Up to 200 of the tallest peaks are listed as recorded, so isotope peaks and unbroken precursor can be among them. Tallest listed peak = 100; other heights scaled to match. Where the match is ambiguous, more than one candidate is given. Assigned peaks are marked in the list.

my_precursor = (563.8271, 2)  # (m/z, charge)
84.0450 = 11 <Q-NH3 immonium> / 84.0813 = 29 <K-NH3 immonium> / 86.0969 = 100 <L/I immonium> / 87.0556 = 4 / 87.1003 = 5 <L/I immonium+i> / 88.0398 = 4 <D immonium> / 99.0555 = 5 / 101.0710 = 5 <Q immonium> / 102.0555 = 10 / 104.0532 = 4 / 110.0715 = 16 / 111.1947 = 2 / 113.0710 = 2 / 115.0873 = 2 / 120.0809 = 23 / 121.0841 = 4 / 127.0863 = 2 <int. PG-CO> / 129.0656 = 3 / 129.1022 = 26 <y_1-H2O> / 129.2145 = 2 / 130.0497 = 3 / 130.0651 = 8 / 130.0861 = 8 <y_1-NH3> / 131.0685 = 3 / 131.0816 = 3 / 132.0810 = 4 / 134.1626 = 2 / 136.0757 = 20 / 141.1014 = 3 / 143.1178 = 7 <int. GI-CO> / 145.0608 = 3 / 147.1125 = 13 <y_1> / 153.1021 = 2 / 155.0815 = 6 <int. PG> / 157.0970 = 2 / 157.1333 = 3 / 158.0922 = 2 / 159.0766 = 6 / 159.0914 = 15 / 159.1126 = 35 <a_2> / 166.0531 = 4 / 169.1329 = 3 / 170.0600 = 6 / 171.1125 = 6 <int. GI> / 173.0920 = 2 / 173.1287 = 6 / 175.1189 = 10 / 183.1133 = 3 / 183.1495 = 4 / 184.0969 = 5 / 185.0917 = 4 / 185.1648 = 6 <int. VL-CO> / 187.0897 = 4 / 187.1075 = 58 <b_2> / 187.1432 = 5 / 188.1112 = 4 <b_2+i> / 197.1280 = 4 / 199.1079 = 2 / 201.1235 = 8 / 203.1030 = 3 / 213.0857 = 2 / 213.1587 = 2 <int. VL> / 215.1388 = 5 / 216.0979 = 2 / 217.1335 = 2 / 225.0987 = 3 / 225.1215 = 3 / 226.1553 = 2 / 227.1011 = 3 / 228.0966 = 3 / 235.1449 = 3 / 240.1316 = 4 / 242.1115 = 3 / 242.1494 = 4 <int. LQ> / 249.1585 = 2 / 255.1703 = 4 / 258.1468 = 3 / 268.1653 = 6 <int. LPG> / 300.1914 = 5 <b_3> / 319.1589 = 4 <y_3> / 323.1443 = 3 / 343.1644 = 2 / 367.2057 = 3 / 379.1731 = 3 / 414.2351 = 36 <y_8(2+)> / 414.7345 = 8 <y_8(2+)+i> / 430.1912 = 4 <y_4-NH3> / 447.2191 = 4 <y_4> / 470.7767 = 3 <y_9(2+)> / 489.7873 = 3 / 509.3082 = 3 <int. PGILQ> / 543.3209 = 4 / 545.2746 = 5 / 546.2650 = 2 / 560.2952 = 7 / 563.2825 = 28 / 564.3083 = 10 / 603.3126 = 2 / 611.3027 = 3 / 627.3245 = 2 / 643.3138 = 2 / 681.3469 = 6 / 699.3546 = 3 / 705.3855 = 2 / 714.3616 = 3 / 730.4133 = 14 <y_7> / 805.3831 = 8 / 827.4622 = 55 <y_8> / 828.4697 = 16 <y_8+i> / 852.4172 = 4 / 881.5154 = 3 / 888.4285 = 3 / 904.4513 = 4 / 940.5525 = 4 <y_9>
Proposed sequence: SVLPGILQGDK
Posterior probability: 0.99
Mods: none | Chemical formula: C50H87N13O16 | Theoretical neutral mass: 1125.6394 Da | Intensity explained: 56% | Order not shown by the fragments: S1-V2, G5-L7, G9-D10

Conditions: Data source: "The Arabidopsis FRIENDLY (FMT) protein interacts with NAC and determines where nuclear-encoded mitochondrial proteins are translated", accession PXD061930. This one is from Arabidopsis thaliana. The study asks which proteins are near the Arabidopsis FRIENDLY (FMT) protein during translation, using TurboID proximity labelling. Seedlings expressing Turbo-FMT or the Turbo-YFP control were labelled with biotin, with or without prior cycloheximide to block translation. Biotinylated proteins were purified and identified by LC-MS/MS. Sample details: material: seedlings; time: 8 days growth, 6 h biotin labelling; medium: liquid medium; extract: streptavidin-purified biotinylated proteins, on-bead trypsin digest. Protein cleavage by trypsin. These spectra were measured on Q Exactive Plus.